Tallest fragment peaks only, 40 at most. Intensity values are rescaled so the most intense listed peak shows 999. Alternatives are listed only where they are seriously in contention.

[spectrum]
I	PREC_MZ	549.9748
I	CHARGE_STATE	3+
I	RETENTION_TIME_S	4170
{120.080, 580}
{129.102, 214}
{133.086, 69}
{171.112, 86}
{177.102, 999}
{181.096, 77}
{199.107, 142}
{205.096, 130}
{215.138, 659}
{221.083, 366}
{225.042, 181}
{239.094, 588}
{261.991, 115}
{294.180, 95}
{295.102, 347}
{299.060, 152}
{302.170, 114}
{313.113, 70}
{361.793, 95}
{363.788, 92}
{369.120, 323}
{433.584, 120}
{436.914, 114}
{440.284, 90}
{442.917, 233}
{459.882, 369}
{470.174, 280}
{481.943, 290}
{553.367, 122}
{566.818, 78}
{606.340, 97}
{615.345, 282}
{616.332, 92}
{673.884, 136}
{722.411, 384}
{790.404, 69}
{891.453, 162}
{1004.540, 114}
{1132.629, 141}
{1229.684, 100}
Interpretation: GFPTIKIFQKGESPV
Chance of being right: 0.99
Also possible: none found
Modifications: none
Molecular formula: C78H122N18O21
Theoretical neutral mass: 1646.9032 Da
Matched intensity: 49%
Species: Homo sapiens
Peak annotations: 215.138 is y_2 | 302.170 is y_3 | 616.332 is y_6 | 891.453 is y_8 | 1004.540 is y_9 | 1132.629 is y_10 | 566.818 is y_10++ | 722.411 is y_13++ | 481.943 is y_13+++ | 205.096 is b_2 | 177.102 is a_2 | 171.112 is int. PT-CO | 181.096 is int. PT-H2O | 199.107 is int. PT | 440.284 is int. PTIK | 553.367 is int. PTIKI | 120.080 is F immonium

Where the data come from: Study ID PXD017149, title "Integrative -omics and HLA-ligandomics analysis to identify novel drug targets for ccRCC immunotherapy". Organism: Homo sapiens. The peptides were measured without protease digestion. Which instrument and fragmentation? LTQ Orbitrap and HCD.